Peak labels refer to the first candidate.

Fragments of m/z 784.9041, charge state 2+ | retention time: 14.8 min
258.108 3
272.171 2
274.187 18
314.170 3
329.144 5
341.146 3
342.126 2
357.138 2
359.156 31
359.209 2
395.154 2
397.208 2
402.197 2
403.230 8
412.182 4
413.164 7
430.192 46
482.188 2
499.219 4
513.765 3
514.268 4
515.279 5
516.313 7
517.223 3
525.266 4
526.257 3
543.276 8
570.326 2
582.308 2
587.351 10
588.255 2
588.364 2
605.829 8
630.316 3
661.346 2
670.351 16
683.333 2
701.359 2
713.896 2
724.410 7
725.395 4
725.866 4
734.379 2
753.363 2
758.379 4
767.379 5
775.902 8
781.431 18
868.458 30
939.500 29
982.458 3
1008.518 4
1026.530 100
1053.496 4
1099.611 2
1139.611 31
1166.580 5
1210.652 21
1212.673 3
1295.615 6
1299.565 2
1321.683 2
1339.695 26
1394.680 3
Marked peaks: 258.108 -> int QE; 274.187 -> y2; 314.170 -> int EAI; 329.144 -> int QEA; 341.146 -> b3-18; 342.126 -> b3-17; 359.156 -> b3; 402.197 -> a4; 403.230 -> y3; 412.182 -> b4-18; 413.164 -> b4-17; 430.192 -> b4; 513.765 -> y10^2; 515.279 -> a5; 516.313 -> y4; 525.266 -> b5-18; 543.276 -> b5; 570.326 -> y5-17; 587.351 -> y5; 605.829 -> y12^2; 661.346 -> y13-18^2; 670.351 -> y13^2; 683.333 -> b7-18; 724.410 -> y6; 725.866 -> y14-17^2; 734.379 -> y14^2; 775.902 -> prec-18^2; 781.431 -> y7; 868.458 -> y8; 939.500 -> y9; 982.458 -> b10; 1008.518 -> y10-18; 1026.530 -> y10; 1053.496 -> b11; 1139.611 -> y11; 1166.580 -> b12; 1210.652 -> y12; 1295.615 -> b13; 1321.683 -> y13-18; 1339.695 -> y13; 1394.680 -> b14
Best hit: TQEAISASGHAIEVR
Probability: 99%
Modified residues: none; Formula: C65H109N21O24; Mass error: -1.1 ppm; Matched intensity: 89%; Bond coverage: 14 of 14; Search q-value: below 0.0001; Observed mass: 1567.794 Da; Order not fixed by the main ion series: none

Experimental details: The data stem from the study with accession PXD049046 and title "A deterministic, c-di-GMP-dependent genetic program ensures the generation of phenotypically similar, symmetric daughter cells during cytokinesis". The sample was sourced from Myxococcus xanthus. Recorded for this sample: material: cells; treatment: biotin 100 µM and cephalexin 35 µg/ml; time: 4 h; medium: 1% CTT liquid medium; extract: streptavidin enrichment of biotinylated proteins, on-bead tryptic digest. Digest: trypsin. Mass spectrometer: Orbitrap Exploris 480. Fragmentation method: HCD.